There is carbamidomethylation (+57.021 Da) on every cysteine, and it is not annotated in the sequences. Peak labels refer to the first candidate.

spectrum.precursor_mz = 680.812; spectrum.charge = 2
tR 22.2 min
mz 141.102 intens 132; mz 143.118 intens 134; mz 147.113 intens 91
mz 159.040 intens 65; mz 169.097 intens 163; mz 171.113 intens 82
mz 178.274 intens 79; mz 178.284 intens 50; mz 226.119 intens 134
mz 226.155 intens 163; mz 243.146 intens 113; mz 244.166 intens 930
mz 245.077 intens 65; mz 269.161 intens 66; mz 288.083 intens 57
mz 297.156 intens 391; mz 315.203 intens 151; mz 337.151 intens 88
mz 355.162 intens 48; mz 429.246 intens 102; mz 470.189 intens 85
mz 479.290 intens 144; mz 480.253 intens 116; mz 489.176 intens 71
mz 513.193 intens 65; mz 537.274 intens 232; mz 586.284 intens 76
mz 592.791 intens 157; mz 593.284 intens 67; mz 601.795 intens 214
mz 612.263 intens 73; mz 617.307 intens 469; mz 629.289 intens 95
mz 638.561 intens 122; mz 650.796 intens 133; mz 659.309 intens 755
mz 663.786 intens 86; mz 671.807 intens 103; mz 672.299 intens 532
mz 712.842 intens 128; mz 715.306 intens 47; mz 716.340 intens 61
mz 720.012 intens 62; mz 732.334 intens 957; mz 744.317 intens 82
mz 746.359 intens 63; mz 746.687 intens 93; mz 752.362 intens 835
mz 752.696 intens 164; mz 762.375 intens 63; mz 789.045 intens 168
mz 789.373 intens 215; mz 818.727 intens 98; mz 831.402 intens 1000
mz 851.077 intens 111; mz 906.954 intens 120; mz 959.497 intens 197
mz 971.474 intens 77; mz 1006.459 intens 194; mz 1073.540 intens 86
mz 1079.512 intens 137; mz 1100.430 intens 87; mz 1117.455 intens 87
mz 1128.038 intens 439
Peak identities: 147.113 (y(1) +K), 244.166 (y(2) +P), 315.203 (y(3) +A), 429.246 (y(4) +N), 617.307 (y(6) +GM), 732.334 (y(7) +D), 831.402 (y(8) +V), 959.497 (y(9) +K), 480.253 (y(9)^2+), 1073.540 (y(10) +N), 537.274 (y(10)^2+), 601.795 (y(11)^2+ +E), 159.040 (b(1) +(carb)-D), 288.083 (b(2) +E), 629.289 (b(5) +NKV), 744.317 (b(6) +D), 1117.455 (b(10)), 226.155 (y(2)-18), 715.306 (y(7)-17), 592.791 (y(11)-18^2+), 593.284 (y(11)-17^2+), 513.193 (b(4)-17), 612.263 (b(5)-17), 1100.430 (b(10)-17), 671.807 (precursor-18^2+), 672.299 (precursor-17^2+), 141.102 (int(AP-28)), 169.097 (int(AP)), 243.146 (int(NK))
Best hit: (carb)-DENKVDGMNAPK [0.85]
Mods: carbamylation on the N-terminus | Elemental formula: C54H89N17O22S | Calculated mass: 1359.6089 Da | Share of listed intensity explained: 54% | Backbone bonds with an ion: 10 of 11 | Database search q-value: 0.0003 | Precursor neutral mass: 1359.609 Da | Order not shown by the fragments: G7-M8

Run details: Organisms in this study: Homo sapiens and Mus musculus. Cleavage enzyme: trypsin. The fragmentation method was HCD, and the measurements were made on Orbitrap Fusion Lumos.